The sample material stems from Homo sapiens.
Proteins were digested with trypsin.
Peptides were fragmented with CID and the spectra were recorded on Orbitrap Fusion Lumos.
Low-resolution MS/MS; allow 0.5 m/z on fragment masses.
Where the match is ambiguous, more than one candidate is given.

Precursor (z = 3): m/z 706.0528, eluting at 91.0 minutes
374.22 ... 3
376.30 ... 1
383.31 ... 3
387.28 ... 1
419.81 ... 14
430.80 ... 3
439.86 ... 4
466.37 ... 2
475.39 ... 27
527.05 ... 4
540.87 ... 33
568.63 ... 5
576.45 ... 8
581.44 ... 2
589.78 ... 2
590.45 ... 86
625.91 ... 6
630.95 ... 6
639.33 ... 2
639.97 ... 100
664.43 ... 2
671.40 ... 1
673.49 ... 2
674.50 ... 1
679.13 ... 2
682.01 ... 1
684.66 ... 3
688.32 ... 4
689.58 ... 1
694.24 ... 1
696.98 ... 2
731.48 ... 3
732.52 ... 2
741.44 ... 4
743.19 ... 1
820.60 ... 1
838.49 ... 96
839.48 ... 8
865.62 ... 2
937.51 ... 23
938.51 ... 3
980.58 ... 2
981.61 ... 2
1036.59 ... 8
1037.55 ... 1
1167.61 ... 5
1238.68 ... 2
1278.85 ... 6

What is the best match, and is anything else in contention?
[TMT6plex]-VPTHTLAMVVPPQEPDR
Estimated probability: 0.99

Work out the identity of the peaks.
639.97 [b10++]; 838.49 [y7+]; 590.45 [b9++]; 540.87 [b8++]; 475.39 [b7++]; 937.51 [y8+]; 419.81 [y7++]; 839.48 [y7+ 13C]; 1036.59 [y9+]; 1278.85 [b10+]; 630.95 [b10-H2O++]; 1167.61 [y10+]; 439.86 [b6++]; 688.32 [b11++]; 741.44 [y6+]; 383.31 [b5++]; 938.51 [y8+ 13C]; 1238.68 [y11+]; 581.44 [b9-H2O++]; 1037.55 [y9+ 13C]

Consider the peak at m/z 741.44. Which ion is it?
The peak at m/z 741.44 is the ion y6+, which here means the last 6 residues (PQEPDR), charge 1+.

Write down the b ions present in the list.
b5, b6, b7, b8, b9, b10 and b11.

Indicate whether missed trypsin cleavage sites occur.
There are none.